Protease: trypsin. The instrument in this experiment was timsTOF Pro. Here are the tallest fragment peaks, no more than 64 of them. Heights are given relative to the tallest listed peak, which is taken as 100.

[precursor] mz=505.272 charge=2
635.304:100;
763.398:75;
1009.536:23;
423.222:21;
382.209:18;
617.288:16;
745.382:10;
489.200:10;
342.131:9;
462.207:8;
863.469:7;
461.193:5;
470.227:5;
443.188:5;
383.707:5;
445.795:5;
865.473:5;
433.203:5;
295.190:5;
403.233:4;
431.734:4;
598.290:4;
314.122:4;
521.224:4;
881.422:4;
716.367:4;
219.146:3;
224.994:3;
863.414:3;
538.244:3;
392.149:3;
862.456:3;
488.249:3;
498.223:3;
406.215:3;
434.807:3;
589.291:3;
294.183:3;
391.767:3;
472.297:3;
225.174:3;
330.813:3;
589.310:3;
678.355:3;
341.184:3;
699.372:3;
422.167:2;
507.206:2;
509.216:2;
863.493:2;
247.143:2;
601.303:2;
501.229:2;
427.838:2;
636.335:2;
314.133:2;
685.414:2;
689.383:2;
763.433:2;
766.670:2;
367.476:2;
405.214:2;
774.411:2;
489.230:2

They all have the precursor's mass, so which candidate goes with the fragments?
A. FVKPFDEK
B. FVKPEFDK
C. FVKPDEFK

Answer: C (FVKPDEFK). Match counts for b and y ions: 9 for A, 9 for B and 12 for C.

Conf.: very strong, 99%
Annotation: 219.146 [a2] | 247.143 [b2] | 294.183 [y2] | 341.184 [internal KPD] | 342.131 [internal PDE] | 382.209 [y6^2+] | 405.214 [y3-H2O] | 423.222 [y3] | 431.734 [y7^2+] | 470.227 [internal KPDE] | 472.297 [b4] | 489.200 [internal PDEF] | 521.224 [y4-NH3] | 538.244 [y4] | 617.288 [y5-H2O] | 635.304 [y5] | 716.367 [b6] | 745.382 [y6-H2O] | 763.398 [y6] | 862.456 [y7] | 863.414 [b7] | 1009.536 [parent]